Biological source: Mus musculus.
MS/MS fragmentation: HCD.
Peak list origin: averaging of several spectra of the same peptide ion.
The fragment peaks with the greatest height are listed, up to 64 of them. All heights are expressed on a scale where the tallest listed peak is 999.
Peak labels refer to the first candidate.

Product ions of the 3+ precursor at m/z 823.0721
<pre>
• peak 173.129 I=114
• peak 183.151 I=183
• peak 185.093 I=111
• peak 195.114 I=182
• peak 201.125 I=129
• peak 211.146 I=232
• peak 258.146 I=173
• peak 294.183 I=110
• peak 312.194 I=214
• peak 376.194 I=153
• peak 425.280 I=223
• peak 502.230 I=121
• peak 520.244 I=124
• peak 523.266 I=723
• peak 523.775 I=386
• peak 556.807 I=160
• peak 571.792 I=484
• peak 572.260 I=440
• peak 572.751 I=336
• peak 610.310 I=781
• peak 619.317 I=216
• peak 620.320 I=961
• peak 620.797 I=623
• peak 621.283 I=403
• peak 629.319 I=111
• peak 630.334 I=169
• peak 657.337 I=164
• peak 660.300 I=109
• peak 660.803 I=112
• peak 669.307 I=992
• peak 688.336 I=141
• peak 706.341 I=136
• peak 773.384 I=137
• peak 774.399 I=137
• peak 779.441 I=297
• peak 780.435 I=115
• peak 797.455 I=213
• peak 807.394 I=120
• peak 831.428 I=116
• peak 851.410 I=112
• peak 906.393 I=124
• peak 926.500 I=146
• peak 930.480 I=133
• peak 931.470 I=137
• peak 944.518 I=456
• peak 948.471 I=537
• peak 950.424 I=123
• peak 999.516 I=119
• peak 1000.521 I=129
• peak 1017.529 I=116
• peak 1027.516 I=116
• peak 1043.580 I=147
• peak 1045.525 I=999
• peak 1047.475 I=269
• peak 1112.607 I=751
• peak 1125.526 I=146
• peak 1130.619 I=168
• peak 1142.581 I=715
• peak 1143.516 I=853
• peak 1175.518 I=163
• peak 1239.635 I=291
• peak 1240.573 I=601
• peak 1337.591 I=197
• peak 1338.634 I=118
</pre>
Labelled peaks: 376.194 -> y3 +SNR, 610.310 -> y5 +PH, 1143.516 -> y10, 572.260 -> y10++, 1240.573 -> y11 +P, 620.797 -> y11++, 1337.591 -> y12 +P, 669.307 -> y12++, 211.146 -> b2 +IP, 425.280 -> b4 +IT, 797.455 -> b8, 944.518 -> b9 +F, 1043.580 -> b10 +V, 1130.619 -> b11 +S, 851.410 -> y8-H3PO4, 948.471 -> y9-H3PO4, 1045.525 -> y10-H3PO4, 1125.526 -> y10-H2O, 523.266 -> y10-H3PO4++, 1142.581 -> y11-H3PO4, 571.792 -> y11-H3PO4++, 1239.635 -> y12-H3PO4, 620.320 -> y12-H3PO4++, 660.300 -> y12-H2O++, 660.803 -> y12-NH3++, 779.441 -> b8-H2O, 926.500 -> b9-H2O, 1112.607 -> b11-H2O, 183.151 -> a2, 185.093 -> int. SP, 195.114 -> int. PP, 294.183 -> int. PIT-H2O, 312.194 -> int. PIT, 520.244 -> int. PTSSF, 619.317 -> int. PTSSFV, 523.775 -> y10-H3PO4++ isotope, 780.435 -> b8-H2O isotope
Peptide: IPITPTSSFVSPPPPTAS(+79.97)PHSNR (probable) / IPITPTSSFVSPPPPT(+79.97)ASPHSNR (outside chance)
The fragments leave the site open.
Mods: phosphorylation on S18
Molecular formula: C107H168N29O36P
Theoretical neutral mass: 2466.1944 Da
Share of listed intensity explained: 77%
Backbone bonds with an ion: 10 of 22
Protein: Interferon regulatory factor 2-binding protein 2 (Irf2bp2, E9Q1P8)
Organism: Mus musculus